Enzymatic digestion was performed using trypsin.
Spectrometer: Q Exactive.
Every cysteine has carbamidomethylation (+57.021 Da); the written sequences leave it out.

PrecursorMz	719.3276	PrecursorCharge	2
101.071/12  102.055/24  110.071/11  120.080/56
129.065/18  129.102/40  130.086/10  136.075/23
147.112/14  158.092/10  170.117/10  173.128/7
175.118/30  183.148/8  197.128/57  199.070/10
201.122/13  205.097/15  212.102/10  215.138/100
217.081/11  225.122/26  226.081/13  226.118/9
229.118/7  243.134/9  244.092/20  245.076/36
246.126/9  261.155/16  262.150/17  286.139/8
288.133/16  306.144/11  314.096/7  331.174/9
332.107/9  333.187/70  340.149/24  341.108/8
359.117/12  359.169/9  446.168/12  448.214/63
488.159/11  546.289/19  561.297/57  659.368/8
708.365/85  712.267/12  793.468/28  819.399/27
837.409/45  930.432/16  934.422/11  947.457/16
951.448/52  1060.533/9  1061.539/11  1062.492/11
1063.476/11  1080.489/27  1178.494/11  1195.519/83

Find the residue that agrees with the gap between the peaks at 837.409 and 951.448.
Gap: 114.039 | Match: asparagine (N) | Residue mass: 114.043

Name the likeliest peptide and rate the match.
EIDENEFIDASR (prob. 99%)

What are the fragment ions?
175.118: y1
262.150: y2
333.187: y3
448.214: y4
561.297: y5
708.365: y6
837.409: y7
951.448: y8
1080.489: y9
1195.519: y10
243.134: b2
158.092: y1-NH3
819.399: y7-H2O
934.422: y8-NH3
1063.476: y9-NH3
1178.494: y10-NH3
225.122: b2-H2O
340.149: b3-H2O
102.055: a1
215.138: a2
201.122: internal ID-CO
217.081: internal DE-CO
226.081: internal EN-H2O
229.118: internal ID
244.092: internal EN
245.076: internal DE
341.108: internal DEN-H2O
359.117: internal DEN
488.159: internal DENE
120.080: imm. F
Further peaks fit a co-eluting peptide: FGTALQCIGDINK, charge 2, m/z 718.86; its peaks: y1 147.112, b2 205.097, y2 261.155, b3 306.144, y5 546.289, y6 659.368, y8 947.457